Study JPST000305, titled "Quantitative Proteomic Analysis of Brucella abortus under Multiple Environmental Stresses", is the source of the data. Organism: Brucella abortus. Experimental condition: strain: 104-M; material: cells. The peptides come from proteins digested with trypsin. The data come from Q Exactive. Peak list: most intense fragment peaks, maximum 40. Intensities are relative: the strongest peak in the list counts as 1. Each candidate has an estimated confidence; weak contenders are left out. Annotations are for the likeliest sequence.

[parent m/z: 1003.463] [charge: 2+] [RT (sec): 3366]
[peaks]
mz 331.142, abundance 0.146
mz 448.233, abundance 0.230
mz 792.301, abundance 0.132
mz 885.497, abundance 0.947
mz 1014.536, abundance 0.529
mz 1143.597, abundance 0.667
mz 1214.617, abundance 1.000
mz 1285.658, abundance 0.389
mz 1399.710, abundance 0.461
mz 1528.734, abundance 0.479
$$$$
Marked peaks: 448.233: y4 | 885.497: y8 | 1014.536: y9 | 1143.597: y10 | 1214.617: y11 | 1285.658: y12 | 1399.710: y13 | 1528.734: y14 | 331.142: b3 | 792.301: b7
Best candidate: SGWM(ox)ENAAEEPQLVAAMR
Assignment confidence: high
Calculated mass: 2004.9033 Da
Cleavages seen: 9 of 17
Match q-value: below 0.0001
From protein: Uncharacterized protein (BruAb1_0078, Q57FT8)
Residues: 113-130
Organism: Brucella abortus
Residues whose order the peaks leave open: S1-W3, P11-V14, A15-R18